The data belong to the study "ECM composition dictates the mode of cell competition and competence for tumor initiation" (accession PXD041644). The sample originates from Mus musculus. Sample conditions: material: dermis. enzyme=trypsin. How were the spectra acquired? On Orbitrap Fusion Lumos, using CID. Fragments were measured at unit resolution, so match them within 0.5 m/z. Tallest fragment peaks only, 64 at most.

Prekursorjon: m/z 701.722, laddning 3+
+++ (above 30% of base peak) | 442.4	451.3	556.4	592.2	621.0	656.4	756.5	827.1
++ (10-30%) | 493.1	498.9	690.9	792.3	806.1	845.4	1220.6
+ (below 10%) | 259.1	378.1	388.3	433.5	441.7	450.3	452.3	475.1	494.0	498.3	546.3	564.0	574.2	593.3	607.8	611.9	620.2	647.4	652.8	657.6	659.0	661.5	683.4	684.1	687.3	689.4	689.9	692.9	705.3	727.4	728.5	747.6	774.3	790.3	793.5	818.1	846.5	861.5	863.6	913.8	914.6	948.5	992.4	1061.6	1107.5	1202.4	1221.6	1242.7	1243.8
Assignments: 451.3 [y1 +K[TMTpro]], 442.4 [y2++ +K[TMTpro]], 556.4 [y4++ +DI], 621.0 [y5++ +E], 656.4 [y6++ +A], 756.5 [y8++ +LS], 806.1 [y9++ +V], 863.6 [y10++ +D], 378.1 [b3 +[Acetyl]-SM[Oxidation]T], 493.1 [b4 +D], 592.2 [b5 +V], 705.3 [b6 +L], 792.3 [b7 +S], 992.4 [b9 +AE], 1107.5 [b10 +D], 1220.6 [b11 +I], 827.1 [b12++ +K[TMTpro]], 647.4 [y6-H2O++], 690.9 [y7-H2O++], 259.1 [b2-H2O], 475.1 [b4-H2O], 574.2 [b5-H2O], 687.3 [b6-H2O], 774.3 [b7-H2O], 845.4 [b8-H2O], 818.1 [b12-H2O++], 498.9 [y3++ or y8-H2O+++], 452.3 [y1 isotope], 494.0 [b4 isotope], 593.3 [b5 isotope], 846.5 [b8-H2O isotope], 1221.6 [b11 isotope]
Peptide: [Acetyl]-SM[Oxidation]TDVLSAEDIK[TMTpro]K[TMTpro] 0.99
Mods: acetylation on the N-terminus, oxidation on M2, a TMTpro tag on K12 and a TMTpro tag on K13; Chemical formula: C78[13C]14H157N17[15N]4O31S; Monoisotopic mass: 2102.1426 Da; Intensity explained: 85%; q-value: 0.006; Protein: Parvalbumin alpha (Pvalb, P32848); Taxon: Mus musculus; Precursor neutral mass: 2102.144 Da